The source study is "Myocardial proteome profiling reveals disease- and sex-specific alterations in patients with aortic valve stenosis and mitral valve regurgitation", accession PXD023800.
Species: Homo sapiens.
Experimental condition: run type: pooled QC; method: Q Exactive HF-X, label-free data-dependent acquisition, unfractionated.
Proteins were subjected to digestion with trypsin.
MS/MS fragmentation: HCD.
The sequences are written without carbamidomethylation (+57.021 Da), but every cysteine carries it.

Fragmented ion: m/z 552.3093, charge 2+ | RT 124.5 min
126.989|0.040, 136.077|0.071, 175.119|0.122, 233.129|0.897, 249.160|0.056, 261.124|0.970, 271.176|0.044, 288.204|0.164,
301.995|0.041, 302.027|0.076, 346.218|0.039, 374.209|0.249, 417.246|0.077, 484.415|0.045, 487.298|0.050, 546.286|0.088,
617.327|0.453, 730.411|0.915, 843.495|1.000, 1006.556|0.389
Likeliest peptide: PYILAEELR
Estimated probability: 99%
Modifications: none
Protein's organism: Homo sapiens
Residues whose order the peaks leave open: none
Peak labels:
136.077 immonium Y
175.119 y(1)
233.129 a(2)
261.124 b(2)
271.176 y(2)-NH3
288.204 y(2)
374.209 b(3)
417.246 y(3)
546.286 y(4)
617.327 y(5)
730.411 y(6)
843.495 y(7)
1006.556 y(8)